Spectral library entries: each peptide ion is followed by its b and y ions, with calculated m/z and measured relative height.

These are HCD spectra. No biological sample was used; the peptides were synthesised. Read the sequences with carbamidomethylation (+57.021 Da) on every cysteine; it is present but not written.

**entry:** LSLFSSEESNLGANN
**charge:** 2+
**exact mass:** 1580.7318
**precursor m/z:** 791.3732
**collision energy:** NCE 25
# M/Z,Relative,label
133.061,337,y1
201.123,103,b2
247.104,1000,y2
314.207,171,b3
318.141,212,y3
375.162,520,y4
461.276,194,b4
488.246,261,y5
548.308,106,b5
602.289,116,y6
635.340,45,b6
689.321,160,y7
764.383,128,b7
818.364,105,y8
893.425,171,b8
980.457,80,b9
1034.438,75,y10
1094.500,287,b10
1121.471,128,y11
1207.584,422,b11
1264.606,121,b12
1335.643,138,b13
1449.686,38,b14

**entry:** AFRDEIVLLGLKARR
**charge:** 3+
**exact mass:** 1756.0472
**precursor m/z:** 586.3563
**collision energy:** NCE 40
# M/Z,Relative,label
175.119,1000,y1
201.632,11,y3^2+
219.113,54,b2
265.680,79,y4^2+
310.145,65,b5^2+
322.222,63,y5^2+
331.220,34,y2
350.732,145,y6^2+
366.687,29,b6^2+
375.214,61,b3
402.257,96,y3
407.275,145,y7^2+
416.222,35,b7^2+
463.817,85,y8^2+
490.241,89,b4
530.352,109,y4
569.893,73,y10^2+
619.283,581,b5
634.414,110,y11^2+
643.436,50,y5
691.928,197,y12^2+
700.458,231,y6
732.367,651,b6
791.975,24,b14^2+
813.542,70,y7
831.436,630,b7
926.626,44,y8
944.520,291,b8
1057.604,37,b9
1114.625,89,b10
1227.710,26,b11

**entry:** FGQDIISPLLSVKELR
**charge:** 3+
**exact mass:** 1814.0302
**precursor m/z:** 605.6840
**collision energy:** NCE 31
# M/Z,Relative,label
175.119,40,y1
205.097,162,b2
288.203,198,y2
322.708,9,y5^2+
333.156,140,b3
366.224,49,y6^2+
417.246,63,y3
422.766,81,y7^2+
448.183,213,b4
479.308,35,y8^2+
527.835,1000,y9^2+
545.341,148,y4
561.267,61,b5
571.351,1000,y10^2+
627.893,597,y11^2+
644.409,102,y5
684.435,158,y12^2+
731.441,457,y6
741.948,260,y13^2+
761.383,7,b7
805.977,23,y14^2+
834.488,118,y15^2+
844.525,294,y7
957.609,100,y8
971.520,10,b9
1054.662,506,y9
1141.694,399,y10
1254.778,114,y11

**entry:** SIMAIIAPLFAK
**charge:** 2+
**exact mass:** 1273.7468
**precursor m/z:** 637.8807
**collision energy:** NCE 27
# M/Z,Relative,label
147.113,803,y1
201.123,503,b2
332.164,406,b3
365.218,107,y3
403.201,458,b4
516.285,118,b5
537.823,117,y10^2+
575.355,299,y5
646.392,596,y6
759.476,1000,y7
872.560,535,y8
943.598,386,y9
1074.638,344,y10

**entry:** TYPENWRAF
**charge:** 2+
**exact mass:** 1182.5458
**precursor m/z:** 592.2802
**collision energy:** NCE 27
# M/Z,Relative,label
166.086,27,y1
237.123,492,y2
265.118,85,b2
393.224,13,y3
460.225,1000,y7^2+
541.756,33,y8^2+
579.304,27,y4
693.347,142,y5
822.389,93,y6
919.442,689,y7
1018.474,5,b8
1082.505,5,y8

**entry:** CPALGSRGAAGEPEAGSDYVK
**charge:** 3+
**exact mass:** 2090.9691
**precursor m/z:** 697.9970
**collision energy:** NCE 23
# M/Z,Relative,label
147.113,63,y1
246.181,11,y2
258.091,73,b2
329.128,237,b3
409.245,57,y3
435.716,65,b9^2+
442.212,248,b4
471.235,112,b10^2+
483.232,1000,y9^2+
499.233,11,b5
499.745,41,b11^2+
564.267,840,b12^2+
612.793,46,b13^2+
668.325,133,y6
677.314,126,b14^2+
712.833,84,b15^2+
739.362,120,y7
797.379,61,y16^2+
825.890,851,y17^2+
842.373,94,b18^2+
868.405,60,y8
870.425,59,b9
882.432,359,y18^2+
917.950,379,y19^2+
923.905,50,b19^2+
941.462,41,b10
965.457,584,y9
966.477,303,y20^2+
973.439,16,b20^2+
998.484,19,b11
1127.526,361,b12
1151.521,50,y11